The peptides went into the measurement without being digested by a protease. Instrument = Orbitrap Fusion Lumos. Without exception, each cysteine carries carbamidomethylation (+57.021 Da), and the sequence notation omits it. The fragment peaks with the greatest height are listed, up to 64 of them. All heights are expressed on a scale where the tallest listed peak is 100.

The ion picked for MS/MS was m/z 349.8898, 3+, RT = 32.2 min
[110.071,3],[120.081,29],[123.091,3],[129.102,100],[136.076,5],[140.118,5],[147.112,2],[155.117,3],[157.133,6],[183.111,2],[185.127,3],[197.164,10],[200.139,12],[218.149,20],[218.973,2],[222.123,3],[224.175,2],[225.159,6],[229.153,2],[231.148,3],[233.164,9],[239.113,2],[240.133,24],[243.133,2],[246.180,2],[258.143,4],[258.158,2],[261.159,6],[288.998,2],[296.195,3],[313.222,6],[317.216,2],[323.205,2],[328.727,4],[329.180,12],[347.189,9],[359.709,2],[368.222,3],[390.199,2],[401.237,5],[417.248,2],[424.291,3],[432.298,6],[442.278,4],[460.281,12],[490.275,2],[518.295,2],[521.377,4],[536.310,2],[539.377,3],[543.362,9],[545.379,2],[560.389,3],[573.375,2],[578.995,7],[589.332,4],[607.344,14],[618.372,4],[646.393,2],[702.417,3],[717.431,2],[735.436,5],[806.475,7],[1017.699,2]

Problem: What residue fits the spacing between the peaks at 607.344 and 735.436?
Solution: The gap is 128.092, which matches lysine (K), residue mass 128.095.

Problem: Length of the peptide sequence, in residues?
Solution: Length: 9 residues.

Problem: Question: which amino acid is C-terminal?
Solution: Alanine (A)

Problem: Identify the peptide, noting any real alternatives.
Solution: KLAKFIEKA
Confidence: 0.99

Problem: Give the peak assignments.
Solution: 218.149: y2, 347.189: y3, 460.281: y4, 607.344: y5, 735.436: y6, 368.222: y6(2+), 806.475: y7, 313.222: b3, 200.139: y2-H2O, 329.180: y3-H2O, 589.332: y5-H2O, 717.431: y6-H2O, 359.709: y6-NH3(2+), 224.175: b2-H2O, 225.159: b2-NH3, 296.195: b3-NH3, 424.291: b4-NH3, 390.199: FIE internal, 518.295: KFIE internal, 120.081: Imm-F

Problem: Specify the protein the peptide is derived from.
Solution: Pterin-4-alpha-carbinolamine dehydratase 2 (PCBD2, Q9H0N5, Homo sapiens), residues 118 to 126.

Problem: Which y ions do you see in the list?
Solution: y2, y3, y4, y5, y6 and y7.

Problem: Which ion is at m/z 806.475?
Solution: Ion: y7. m/z: 806.475. Corresponds to the last 7 residues (AKFIEKA), charge 1+.

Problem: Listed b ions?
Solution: b3.